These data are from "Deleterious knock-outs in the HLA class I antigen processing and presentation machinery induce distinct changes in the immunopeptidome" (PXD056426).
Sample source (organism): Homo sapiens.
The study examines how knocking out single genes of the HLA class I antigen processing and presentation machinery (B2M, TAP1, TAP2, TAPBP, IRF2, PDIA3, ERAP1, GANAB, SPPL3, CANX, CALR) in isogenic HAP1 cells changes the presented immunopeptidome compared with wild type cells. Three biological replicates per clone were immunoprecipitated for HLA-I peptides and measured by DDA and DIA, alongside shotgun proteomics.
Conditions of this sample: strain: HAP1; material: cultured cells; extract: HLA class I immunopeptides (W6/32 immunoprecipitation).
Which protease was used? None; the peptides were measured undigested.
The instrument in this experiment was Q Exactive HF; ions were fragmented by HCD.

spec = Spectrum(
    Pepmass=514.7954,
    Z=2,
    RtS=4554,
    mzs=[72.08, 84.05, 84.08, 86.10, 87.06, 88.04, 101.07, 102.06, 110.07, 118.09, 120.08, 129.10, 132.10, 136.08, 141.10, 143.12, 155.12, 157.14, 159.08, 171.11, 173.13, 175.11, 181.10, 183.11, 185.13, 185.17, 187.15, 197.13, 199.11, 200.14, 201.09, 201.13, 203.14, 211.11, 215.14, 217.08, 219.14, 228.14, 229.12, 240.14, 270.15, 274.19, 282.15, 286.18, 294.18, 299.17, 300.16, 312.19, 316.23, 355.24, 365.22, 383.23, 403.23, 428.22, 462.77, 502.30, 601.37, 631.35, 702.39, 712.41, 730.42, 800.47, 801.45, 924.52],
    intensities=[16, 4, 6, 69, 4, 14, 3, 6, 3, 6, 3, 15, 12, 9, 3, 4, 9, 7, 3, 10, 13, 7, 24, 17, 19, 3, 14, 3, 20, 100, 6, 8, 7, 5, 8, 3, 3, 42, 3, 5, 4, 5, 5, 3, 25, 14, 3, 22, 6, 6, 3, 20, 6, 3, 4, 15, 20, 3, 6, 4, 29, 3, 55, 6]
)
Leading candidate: NLAEVVERV
How sure: firm, 99%
Mods: none
Formula: C44H77N13O15
Share of listed intensity explained: 58%
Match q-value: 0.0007
Source protein: F-box only protein 22 (FBXO22, Q8NEZ5)
Protein positions: 25-33
Protein's organism: Homo sapiens
Observed mass: 1027.576 Da
Residues whose order the peaks leave open: N1-L2
Interpreted peaks: 118.09 is y1; 274.19 is y2; 403.23 is y3; 502.30 is y4; 601.37 is y5; 730.42 is y6; 801.45 is y7; 228.14 is b2; 299.17 is b3; 428.22 is b4; 712.41 is y6-H2O; 211.11 is b2-NH3; 282.15 is b3-NH3; 87.06 is a1; 200.14 is a2; 157.14 is LA-CO internal; 185.13 is LA internal; 201.09 is AE internal; 201.13 is EV-CO internal; 229.12 is EV internal; 300.16 is AEV internal; 72.08 is Imm-V; 84.05 is Imm-E-H2O; 86.10 is Imm-L/I; 102.06 is Imm-E